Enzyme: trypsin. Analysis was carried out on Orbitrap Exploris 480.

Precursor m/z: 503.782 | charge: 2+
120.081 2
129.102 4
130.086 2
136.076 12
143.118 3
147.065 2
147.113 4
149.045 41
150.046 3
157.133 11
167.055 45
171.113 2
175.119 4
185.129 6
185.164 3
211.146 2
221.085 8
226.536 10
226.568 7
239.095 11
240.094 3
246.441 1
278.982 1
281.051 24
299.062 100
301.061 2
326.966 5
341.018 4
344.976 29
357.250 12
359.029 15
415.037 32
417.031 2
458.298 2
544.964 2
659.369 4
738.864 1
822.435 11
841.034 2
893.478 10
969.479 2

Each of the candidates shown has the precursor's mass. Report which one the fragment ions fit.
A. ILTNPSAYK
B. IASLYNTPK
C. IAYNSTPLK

C, sequence IAYNSTPLK.

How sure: firm
Interpreted peaks: y1-H2O (129.102) | y1-NH3 (130.086) | Imm-Y (136.076) | y1 (147.113) | a2 (157.133) | b2 (185.129) | y3 (357.250) | y4 (458.298) | y6 (659.369) | y7 (822.435) | y8 (893.478)